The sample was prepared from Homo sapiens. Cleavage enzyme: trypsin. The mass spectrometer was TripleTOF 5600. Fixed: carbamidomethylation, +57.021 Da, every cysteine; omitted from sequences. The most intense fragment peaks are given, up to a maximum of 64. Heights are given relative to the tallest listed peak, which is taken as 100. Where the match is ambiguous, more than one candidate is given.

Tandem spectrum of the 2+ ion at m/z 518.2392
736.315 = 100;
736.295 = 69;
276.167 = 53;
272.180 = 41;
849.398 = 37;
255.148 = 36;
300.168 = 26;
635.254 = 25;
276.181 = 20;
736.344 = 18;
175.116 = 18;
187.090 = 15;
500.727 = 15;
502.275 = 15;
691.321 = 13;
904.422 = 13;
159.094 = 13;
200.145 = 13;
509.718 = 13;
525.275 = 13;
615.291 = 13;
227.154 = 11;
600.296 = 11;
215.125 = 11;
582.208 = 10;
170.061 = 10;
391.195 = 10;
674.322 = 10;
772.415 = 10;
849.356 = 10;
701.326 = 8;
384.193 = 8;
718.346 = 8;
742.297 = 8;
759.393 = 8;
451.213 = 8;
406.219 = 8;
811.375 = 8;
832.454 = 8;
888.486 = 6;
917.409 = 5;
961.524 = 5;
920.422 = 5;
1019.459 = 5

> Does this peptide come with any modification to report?
No, none.

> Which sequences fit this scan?
WLTDEDTR 99%

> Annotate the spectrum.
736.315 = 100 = y6+;
736.295 = 69 = ?;
276.167 = 53 = y2+;
272.180 = 41 = a2+;
849.398 = 37 = y7+;
255.148 = 36 = ?;
300.168 = 26 = b2+;
635.254 = 25 = ?;
276.181 = 20 = ?;
736.344 = 18 = ?;
175.116 = 18 = y1+;
187.090 = 15 = ?;
500.727 = 15 = ?;
502.275 = 15 = ?;
691.321 = 13 = ?;
904.422 = 13 = ?;
159.094 = 13 = imm. W;
200.145 = 13 = ?;
509.718 = 13 = ?;
525.275 = 13 = ?;
615.291 = 13 = ?;
227.154 = 11 = ?;
600.296 = 11 = ?;
215.125 = 11 = ?;
582.208 = 10 = ?;
170.061 = 10 = ?;
391.195 = 10 = y3+;
674.322 = 10 = ?;
772.415 = 10 = ?;
849.356 = 10 = ?;
701.326 = 8 = ?;
384.193 = 8 = ?;
718.346 = 8 = ?;
742.297 = 8 = b6-H2O+;
759.393 = 8 = ?;
451.213 = 8 = ?;
406.219 = 8 = ?;
811.375 = 8 = ?;
832.454 = 8 = ?;
888.486 = 6 = ?;
917.409 = 5 = ?;
961.524 = 5 = ?;
920.422 = 5 = ?;
1019.459 = 5 = ?

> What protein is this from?
Protein OS-9 (OS9, Q13438), residues 609 to 616.

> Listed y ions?
y1, y2, y3, y6 and y7.